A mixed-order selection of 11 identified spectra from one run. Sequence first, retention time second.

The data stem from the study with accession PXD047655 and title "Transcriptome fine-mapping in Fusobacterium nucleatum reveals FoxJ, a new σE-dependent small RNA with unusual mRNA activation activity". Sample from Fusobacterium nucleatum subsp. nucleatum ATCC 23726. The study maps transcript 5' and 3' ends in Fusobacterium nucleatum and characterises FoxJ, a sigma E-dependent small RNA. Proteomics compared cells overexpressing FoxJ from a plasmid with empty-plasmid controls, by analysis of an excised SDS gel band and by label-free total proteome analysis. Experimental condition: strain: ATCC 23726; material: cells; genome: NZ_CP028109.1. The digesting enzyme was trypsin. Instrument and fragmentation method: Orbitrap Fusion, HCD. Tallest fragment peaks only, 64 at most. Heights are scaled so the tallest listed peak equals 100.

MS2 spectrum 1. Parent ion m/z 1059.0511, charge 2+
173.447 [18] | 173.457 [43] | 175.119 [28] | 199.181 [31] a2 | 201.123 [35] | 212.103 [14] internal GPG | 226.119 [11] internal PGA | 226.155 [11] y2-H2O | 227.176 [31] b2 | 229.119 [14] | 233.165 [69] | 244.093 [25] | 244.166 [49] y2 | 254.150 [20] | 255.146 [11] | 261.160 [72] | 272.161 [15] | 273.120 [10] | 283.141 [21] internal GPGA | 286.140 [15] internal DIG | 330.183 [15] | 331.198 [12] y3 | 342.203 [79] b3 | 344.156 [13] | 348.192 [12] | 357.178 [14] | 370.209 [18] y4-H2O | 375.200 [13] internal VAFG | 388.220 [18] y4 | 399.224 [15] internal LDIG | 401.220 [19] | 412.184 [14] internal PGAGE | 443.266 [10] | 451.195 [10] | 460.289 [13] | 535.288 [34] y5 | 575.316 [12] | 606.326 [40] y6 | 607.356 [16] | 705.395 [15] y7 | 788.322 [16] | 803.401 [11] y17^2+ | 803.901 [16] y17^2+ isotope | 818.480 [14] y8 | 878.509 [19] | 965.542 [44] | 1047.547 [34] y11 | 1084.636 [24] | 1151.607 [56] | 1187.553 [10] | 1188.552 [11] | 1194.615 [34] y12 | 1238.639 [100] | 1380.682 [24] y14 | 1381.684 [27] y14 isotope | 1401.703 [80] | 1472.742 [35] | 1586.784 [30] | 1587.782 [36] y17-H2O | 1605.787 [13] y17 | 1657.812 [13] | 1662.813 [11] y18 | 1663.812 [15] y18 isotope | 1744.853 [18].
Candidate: ILDIGPGAGEFGGDIVAFGSPK
Est. probability: 99%
Probable second peptide in the scan: LFISANAYSGESGTIFSVVR, charge 2, m/z 1059.55; its peaks: 175.119 (y1), 261.160 (b2), 460.289 (y4), 607.356 (y5), 878.509 (y8), 965.542 (y9), 1151.607 (y11), 1238.639 (y12), 1401.703 (y13), 1472.742 (y14), 1586.784 (y15), 1657.812 (y16), 1744.853 (y17)
tR = 113.6 min

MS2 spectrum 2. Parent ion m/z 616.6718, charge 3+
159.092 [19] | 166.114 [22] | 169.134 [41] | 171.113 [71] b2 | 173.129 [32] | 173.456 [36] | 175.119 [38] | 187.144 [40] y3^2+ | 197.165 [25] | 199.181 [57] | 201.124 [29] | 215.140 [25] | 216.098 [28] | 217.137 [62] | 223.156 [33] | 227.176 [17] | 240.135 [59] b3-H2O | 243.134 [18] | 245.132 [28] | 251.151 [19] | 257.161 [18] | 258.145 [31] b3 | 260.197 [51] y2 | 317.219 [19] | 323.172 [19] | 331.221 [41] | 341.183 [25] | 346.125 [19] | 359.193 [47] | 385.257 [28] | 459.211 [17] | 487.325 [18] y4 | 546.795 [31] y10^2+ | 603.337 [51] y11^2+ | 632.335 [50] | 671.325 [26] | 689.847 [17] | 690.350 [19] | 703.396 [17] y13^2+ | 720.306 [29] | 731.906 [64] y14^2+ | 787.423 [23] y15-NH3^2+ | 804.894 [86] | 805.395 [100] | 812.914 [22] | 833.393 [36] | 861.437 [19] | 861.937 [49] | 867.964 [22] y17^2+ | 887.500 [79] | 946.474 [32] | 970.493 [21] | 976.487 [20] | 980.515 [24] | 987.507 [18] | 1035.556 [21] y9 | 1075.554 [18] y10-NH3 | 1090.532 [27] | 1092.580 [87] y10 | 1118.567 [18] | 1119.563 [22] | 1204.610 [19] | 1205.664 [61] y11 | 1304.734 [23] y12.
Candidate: LGSQGTVLGGGRYDNLLK
Est. probability: 99%
tR = 79.1 min

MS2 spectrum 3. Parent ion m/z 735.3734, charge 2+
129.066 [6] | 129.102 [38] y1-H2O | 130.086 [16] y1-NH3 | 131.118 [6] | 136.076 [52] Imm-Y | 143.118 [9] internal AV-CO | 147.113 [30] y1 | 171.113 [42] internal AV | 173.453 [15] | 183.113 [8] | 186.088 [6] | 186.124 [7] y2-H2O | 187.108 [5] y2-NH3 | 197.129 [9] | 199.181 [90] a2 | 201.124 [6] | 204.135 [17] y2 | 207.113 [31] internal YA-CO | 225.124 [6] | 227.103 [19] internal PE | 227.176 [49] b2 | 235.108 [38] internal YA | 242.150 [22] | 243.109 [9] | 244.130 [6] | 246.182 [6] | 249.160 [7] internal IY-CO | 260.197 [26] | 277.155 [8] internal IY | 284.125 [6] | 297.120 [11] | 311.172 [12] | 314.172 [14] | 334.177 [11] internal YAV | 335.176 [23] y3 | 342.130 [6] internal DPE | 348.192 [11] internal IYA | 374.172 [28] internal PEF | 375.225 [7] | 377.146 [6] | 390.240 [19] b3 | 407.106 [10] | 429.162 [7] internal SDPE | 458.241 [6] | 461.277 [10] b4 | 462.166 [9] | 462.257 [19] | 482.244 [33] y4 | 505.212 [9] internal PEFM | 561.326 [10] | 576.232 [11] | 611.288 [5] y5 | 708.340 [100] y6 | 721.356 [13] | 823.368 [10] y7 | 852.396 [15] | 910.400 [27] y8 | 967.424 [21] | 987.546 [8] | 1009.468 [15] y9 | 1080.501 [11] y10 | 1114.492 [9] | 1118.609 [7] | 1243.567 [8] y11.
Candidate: LIYAVSDPEFMGK
Est. probability: 99%
tR = 89.0 min

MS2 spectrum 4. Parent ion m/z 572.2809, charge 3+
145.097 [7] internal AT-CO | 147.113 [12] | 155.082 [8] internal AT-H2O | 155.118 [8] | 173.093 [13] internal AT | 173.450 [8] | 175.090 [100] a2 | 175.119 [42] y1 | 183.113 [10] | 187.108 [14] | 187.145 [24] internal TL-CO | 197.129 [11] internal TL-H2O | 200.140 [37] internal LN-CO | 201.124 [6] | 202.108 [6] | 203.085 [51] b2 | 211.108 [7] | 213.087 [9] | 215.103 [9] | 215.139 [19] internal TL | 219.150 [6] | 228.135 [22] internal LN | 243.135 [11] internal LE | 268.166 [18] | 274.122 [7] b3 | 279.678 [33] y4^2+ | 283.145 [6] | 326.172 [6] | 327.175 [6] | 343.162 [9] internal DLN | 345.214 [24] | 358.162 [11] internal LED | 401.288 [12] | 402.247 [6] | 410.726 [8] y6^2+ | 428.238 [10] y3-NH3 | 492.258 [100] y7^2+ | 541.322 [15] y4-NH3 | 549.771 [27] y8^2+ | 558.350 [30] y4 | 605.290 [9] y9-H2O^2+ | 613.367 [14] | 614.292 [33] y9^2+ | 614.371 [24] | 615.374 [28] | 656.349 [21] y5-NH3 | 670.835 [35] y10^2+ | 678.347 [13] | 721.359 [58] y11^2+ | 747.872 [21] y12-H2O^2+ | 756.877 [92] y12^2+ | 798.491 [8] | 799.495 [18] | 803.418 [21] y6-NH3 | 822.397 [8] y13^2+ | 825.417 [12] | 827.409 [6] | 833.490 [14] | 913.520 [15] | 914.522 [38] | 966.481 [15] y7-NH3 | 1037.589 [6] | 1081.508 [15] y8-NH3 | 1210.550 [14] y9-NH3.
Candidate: AMATLEDYFDLNRR
Est. probability: 99%
tR = 100.1 min

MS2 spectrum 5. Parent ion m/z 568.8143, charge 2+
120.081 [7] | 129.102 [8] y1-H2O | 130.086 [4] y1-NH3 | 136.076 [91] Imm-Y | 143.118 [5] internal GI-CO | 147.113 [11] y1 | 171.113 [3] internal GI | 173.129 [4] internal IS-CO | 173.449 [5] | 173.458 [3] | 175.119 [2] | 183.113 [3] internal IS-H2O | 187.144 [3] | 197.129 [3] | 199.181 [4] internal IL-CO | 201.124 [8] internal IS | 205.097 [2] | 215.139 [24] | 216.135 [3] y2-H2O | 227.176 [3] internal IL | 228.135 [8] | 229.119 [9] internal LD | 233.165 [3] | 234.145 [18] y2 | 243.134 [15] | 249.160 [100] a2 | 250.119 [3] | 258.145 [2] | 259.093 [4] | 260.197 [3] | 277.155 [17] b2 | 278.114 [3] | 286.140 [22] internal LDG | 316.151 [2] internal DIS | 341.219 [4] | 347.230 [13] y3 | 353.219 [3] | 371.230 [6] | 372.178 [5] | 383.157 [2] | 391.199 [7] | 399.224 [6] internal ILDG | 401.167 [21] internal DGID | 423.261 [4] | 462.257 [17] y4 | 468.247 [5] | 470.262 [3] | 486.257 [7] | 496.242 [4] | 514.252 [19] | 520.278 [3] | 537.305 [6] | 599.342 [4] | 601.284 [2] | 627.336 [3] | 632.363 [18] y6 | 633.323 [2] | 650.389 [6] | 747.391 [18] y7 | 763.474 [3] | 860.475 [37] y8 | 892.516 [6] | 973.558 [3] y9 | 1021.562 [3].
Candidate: YILDGIDISK
Est. probability: 99%
Probable second peptide in the scan: IEEIINYIK, charge 2, m/z 567.82; its peaks: 243.134 (b2), 260.197 (y2), 372.178 (b3), 423.261 (y3), 537.305 (y4), 650.389 (y5), 763.474 (y6), 892.516 (y7), 1021.562 (y8)
tR = 88.5 min

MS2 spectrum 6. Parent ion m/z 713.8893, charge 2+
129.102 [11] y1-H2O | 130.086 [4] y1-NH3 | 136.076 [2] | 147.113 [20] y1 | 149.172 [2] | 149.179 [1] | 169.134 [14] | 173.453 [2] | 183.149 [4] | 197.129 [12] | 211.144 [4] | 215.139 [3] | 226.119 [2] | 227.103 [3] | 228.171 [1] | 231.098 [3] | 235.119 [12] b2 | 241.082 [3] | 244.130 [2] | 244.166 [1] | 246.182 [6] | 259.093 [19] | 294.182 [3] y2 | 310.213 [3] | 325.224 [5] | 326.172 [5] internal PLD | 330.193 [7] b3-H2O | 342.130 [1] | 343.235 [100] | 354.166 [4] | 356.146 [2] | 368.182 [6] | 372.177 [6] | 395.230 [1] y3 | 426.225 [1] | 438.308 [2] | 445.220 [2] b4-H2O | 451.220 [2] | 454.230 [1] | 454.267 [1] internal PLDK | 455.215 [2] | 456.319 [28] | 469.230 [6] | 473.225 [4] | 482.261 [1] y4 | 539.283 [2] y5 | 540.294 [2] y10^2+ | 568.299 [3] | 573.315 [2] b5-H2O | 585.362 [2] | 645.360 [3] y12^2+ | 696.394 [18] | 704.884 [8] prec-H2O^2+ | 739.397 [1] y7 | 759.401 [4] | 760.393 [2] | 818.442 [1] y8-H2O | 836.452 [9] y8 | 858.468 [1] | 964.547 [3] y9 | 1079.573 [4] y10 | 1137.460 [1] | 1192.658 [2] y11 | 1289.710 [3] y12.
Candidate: HPLDKPSLGSTFK
Est. probability: 99%
tR = 53.6 min

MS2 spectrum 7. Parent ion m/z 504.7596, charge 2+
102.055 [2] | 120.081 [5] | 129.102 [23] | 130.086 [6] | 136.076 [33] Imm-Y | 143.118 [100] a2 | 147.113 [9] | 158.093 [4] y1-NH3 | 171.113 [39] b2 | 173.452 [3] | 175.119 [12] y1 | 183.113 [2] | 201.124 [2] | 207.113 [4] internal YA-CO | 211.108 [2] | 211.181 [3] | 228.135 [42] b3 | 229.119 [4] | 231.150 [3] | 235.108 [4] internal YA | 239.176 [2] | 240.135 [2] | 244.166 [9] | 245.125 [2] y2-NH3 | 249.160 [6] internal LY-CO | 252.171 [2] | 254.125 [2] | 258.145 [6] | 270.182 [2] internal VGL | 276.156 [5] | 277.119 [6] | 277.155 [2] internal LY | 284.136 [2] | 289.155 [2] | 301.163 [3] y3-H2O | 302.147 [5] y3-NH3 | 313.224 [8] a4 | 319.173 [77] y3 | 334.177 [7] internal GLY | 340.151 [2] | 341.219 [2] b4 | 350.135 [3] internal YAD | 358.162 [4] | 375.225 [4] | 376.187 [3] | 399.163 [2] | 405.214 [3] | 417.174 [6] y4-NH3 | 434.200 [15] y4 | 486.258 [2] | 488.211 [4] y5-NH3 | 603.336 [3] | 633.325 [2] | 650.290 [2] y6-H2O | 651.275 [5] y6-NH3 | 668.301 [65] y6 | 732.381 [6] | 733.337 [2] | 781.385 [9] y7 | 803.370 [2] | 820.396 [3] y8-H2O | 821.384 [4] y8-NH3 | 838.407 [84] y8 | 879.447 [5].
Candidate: AVGLYADGSR
Est. probability: 99%
Probable second peptide in the scan: KFEVEVEK, charge 2, m/z 504.27; its peaks: 147.113 (y1), 276.156 (y2), 375.225 (y3), 405.214 (b3), 603.336 (y5), 633.325 (b5), 732.381 (y6), 879.447 (y7)
tR = 47.5 min

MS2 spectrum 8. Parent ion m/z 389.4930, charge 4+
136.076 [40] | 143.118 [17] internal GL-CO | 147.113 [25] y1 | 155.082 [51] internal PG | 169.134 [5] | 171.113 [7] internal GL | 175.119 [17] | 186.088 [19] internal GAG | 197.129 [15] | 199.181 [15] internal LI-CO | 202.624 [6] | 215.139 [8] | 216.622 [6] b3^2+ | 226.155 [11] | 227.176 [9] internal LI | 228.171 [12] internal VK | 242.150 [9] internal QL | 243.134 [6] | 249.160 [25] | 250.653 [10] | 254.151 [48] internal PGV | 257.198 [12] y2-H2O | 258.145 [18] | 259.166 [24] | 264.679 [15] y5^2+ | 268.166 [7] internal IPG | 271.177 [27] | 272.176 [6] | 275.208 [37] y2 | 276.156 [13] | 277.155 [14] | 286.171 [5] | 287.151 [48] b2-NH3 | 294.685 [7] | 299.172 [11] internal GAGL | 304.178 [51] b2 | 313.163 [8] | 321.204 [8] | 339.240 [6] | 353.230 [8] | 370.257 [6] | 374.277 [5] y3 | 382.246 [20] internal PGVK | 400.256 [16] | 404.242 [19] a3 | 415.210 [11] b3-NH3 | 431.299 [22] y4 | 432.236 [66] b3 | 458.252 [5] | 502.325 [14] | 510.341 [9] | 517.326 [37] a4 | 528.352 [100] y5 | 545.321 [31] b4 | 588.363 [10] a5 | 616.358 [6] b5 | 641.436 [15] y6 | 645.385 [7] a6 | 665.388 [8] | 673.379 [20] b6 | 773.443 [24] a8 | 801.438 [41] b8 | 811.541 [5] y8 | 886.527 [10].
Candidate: FRQLAGAGLIPGVKK
Est. probability: 99%
tR = 69.6 min

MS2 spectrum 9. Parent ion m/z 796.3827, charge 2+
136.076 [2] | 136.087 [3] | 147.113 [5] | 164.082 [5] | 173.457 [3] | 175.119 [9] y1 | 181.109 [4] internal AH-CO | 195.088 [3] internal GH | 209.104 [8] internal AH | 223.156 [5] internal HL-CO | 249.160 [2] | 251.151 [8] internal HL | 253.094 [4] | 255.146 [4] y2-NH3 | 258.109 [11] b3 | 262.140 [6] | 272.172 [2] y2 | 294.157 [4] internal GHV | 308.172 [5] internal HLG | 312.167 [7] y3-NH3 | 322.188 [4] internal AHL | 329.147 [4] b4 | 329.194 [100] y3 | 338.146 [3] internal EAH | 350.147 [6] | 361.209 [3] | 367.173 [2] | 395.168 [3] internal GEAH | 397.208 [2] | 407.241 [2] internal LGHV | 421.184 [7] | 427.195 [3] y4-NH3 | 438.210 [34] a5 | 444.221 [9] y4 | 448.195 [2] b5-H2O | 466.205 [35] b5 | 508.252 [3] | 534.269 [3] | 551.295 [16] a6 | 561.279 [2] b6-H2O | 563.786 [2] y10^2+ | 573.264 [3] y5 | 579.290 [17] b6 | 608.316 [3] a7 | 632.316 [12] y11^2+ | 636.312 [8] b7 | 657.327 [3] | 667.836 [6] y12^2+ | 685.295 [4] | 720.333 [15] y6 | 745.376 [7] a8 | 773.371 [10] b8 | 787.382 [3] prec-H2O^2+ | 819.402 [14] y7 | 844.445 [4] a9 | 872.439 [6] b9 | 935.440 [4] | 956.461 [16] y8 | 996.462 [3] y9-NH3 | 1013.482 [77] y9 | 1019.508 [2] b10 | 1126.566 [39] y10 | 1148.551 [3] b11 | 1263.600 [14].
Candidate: AGEAHLGHVFEDGPR
Est. probability: 99%
tR = 54.1 min

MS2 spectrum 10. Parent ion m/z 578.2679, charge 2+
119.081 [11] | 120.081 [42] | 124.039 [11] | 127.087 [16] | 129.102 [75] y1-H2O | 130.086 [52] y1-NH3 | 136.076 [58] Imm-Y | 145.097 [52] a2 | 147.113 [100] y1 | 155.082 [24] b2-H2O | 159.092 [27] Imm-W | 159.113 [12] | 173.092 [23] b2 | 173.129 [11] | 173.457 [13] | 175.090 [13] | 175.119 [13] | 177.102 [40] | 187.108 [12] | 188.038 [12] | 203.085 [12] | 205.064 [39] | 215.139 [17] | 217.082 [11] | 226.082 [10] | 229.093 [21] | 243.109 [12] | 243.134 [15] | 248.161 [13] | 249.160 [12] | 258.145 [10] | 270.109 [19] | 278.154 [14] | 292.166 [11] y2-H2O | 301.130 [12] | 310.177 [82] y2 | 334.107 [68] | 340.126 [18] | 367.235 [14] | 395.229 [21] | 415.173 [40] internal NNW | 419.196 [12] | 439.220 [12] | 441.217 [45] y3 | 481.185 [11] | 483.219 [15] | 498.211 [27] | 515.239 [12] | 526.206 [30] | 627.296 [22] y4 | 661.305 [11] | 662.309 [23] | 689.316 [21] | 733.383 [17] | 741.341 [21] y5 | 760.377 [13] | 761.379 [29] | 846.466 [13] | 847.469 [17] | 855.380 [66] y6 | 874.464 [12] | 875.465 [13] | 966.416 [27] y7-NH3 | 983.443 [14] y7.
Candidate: ATQNNWMYK
Est. probability: 99%
tR = 57.3 min

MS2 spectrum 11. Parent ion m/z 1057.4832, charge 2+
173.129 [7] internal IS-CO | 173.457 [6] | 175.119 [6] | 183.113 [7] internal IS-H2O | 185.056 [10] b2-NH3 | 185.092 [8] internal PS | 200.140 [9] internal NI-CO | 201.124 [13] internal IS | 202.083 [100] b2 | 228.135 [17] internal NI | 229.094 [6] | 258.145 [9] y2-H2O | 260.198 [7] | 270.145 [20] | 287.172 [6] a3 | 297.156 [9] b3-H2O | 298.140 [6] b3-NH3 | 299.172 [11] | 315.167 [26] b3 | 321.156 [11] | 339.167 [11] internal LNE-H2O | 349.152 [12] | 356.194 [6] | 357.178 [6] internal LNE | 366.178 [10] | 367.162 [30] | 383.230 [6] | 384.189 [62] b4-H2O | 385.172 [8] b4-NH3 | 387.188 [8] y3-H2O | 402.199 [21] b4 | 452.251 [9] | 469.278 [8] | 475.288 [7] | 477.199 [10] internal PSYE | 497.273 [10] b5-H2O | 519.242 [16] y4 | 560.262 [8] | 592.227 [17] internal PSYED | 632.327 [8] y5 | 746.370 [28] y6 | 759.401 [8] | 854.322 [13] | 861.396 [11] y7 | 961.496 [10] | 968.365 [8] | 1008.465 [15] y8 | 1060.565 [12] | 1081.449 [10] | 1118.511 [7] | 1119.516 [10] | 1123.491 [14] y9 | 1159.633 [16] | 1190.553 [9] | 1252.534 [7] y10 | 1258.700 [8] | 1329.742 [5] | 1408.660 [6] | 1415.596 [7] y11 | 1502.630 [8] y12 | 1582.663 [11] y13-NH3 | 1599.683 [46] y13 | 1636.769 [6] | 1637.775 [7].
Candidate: SNISLPSYEDFDNLNEEK
Est. probability: 99%
tR = 94.3 min